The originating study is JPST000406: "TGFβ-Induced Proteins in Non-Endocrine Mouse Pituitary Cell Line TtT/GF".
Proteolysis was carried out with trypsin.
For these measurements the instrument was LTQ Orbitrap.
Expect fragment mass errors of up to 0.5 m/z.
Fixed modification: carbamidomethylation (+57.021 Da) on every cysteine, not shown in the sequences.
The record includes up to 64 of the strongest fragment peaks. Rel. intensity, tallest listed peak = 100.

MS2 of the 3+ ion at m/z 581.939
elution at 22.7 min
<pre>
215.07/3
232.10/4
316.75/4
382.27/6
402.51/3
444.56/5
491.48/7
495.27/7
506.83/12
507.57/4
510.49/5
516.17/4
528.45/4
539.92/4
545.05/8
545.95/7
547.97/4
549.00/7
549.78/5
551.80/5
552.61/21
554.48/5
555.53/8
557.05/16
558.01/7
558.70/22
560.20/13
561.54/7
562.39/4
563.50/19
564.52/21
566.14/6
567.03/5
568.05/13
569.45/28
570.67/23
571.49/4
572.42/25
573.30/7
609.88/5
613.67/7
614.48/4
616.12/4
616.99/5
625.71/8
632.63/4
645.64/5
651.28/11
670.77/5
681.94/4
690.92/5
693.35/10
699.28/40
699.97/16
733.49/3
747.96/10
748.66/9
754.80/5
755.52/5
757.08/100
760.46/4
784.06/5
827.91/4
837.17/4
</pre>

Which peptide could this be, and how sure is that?
ACDGNVDHAATHISNR[Label:13C(6)] (fairly confident)

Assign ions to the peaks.
232.10 (b2), 382.27 (y3), 495.27 (y4), 557.05 (b11++), 564.52 (y10++), 625.71 (b12++), 699.28 (y13++), 733.49 (y6), 747.96 (y14-H2O++), 757.08 (y14++)

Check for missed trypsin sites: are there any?
None.

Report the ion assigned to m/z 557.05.
At m/z 557.05 the ion is b11++, which denotes the first 11 residues (ACDGNVDHAAT), charge 2+.

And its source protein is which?
NEDD8 ultimate buster 1 (Nub1, P54729), residues 398 to 413.

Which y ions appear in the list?
y3, y4, y6, y10, y13 and y14.